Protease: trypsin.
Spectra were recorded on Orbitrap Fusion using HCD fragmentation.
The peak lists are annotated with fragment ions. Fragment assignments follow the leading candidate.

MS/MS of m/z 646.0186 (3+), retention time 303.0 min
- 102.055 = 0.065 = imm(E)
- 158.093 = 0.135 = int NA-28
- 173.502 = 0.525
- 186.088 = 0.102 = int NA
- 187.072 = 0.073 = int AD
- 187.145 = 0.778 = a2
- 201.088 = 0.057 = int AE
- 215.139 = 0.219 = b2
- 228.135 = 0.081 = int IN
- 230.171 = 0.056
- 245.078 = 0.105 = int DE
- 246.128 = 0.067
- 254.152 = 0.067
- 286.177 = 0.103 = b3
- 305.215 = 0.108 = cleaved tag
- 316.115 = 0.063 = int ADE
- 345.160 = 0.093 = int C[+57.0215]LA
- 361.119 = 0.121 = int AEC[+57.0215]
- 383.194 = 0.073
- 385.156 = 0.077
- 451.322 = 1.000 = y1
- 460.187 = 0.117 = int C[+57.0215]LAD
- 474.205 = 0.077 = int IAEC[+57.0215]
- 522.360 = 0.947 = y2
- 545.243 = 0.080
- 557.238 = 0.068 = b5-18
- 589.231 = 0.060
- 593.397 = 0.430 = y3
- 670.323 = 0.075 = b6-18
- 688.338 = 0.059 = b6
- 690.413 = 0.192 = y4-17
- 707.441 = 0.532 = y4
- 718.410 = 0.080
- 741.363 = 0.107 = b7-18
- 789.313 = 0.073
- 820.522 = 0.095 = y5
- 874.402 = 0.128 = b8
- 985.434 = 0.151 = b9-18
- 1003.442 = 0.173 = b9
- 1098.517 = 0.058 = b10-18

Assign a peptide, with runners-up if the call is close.
TIAEC[+57.0215]LADELINAAK[+304.2071], probability 0.99